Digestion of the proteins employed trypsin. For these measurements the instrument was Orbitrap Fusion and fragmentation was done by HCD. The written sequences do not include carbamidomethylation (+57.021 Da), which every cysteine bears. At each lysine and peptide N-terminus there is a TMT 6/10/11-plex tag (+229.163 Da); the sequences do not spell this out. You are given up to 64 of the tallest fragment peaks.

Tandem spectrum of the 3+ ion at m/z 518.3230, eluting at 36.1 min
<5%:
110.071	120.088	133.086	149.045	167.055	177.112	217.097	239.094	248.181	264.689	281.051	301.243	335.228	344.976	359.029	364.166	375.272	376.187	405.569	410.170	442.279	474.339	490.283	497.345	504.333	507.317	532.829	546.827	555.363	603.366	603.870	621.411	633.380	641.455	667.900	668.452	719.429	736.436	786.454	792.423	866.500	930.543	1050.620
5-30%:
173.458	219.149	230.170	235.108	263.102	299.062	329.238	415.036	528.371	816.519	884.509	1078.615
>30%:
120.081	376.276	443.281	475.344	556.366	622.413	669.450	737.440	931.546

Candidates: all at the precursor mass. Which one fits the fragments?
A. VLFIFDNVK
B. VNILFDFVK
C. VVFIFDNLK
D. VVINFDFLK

VNILFDFVK (B).

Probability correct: 99%
Fragment matches: y1 at 376.276, y2 at 475.344, y3 at 622.413, y4 at 737.440, y5 at 884.509, b1 at 329.238, b2 at 443.281, b3 at 556.366, b4 at 669.450, b5 at 816.519, b6 at 931.546, b7 at 1078.615, y4-H2O at 719.429, y5-H2O at 866.500, a1 at 301.243, a3 at 528.371, a4 at 641.455, a7 at 1050.620, int. FD-CO at 235.108, int. FD at 263.102, int. LFD at 376.187, int. FDF at 410.170, imm F at 120.081, whole tag at 230.170